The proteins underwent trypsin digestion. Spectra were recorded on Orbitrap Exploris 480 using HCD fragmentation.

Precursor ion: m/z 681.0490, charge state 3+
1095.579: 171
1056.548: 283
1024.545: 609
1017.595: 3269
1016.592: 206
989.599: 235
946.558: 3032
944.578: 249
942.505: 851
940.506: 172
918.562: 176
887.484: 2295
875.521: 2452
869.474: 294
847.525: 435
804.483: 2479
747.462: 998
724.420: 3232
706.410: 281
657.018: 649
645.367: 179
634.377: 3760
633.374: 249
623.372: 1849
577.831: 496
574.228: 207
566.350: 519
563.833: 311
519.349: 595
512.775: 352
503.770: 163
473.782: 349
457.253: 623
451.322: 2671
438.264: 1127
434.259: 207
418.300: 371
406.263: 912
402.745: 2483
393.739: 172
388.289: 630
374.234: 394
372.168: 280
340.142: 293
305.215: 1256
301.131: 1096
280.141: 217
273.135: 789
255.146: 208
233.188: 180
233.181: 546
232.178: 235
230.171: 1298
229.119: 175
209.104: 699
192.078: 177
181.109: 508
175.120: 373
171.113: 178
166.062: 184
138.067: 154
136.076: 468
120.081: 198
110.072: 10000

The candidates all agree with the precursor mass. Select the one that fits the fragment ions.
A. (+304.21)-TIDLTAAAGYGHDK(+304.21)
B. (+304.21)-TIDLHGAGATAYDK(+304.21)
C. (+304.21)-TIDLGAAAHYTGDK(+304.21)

Candidate C. Per candidate, the matched b and y ions number 6 for A, 6 for B and 17 for C.

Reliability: very high, 99%
Peak annotations:
imm H	110.072
b3	634.377
b8	1017.595
y4	724.420
b7	946.558
y1	451.322
b5	804.483
b6	875.521
y5	887.484
y3	623.372
cleaved tag	305.215
int HY	301.131
b4	747.462
b1	406.263
int HY-CO	273.135
int AH	209.104
y6	1024.545
b2	519.349
y2	566.350
int AH-CO	181.109
b9++	577.831
imm Y	136.076
a6	847.525
y6++	512.775
y5-H2O	869.474
y4-H2O	706.410
int AHY	372.168
a8	989.599
int AAH	280.141
int LG	171.113
a7	918.562
int ID	229.119
y7	1095.579
y6-H2O++	503.770